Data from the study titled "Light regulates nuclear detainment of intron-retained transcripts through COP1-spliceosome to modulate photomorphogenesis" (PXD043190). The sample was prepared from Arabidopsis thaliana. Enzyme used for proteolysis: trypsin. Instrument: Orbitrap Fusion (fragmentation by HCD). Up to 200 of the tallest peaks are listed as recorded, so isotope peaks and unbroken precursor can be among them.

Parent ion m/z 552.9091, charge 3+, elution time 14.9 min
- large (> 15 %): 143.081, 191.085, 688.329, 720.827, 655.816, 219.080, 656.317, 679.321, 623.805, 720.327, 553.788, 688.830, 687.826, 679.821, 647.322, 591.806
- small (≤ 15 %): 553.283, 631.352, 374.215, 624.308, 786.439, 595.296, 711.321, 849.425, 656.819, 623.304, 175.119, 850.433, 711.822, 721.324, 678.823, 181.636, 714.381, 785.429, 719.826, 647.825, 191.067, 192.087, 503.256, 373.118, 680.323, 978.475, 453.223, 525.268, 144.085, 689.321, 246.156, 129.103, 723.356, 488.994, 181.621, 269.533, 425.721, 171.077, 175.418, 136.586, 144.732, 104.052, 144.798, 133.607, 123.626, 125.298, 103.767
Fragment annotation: y(1) = 175.119, y(2) = 246.156, y(3) = 374.215, y(4) = 503.256, y(5) = 631.352, y(7) = 849.425, y(13)++ = 719.826, b(2) = 219.080, y(7)-CH4SO = 785.429, y(13)-CH4SO++ = 687.826, a(2) = 191.085, immonium M = 104.052, a(2) iso1 = 192.087, y(7) iso1 = 850.433
Candidate: SMEGGM[Oxidation]AQAM[Oxidation]KEQAR
How sure: 0.99
Other contenders: -
Chemical formula: C63H109N21O25S3
Calculated monoisotopic mass: 1655.7066 Da
Precursor mass error: -0.7 ppm
Backbone bonds with an ion: 7 of 14
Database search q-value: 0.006
Observed mass: 1655.705 Da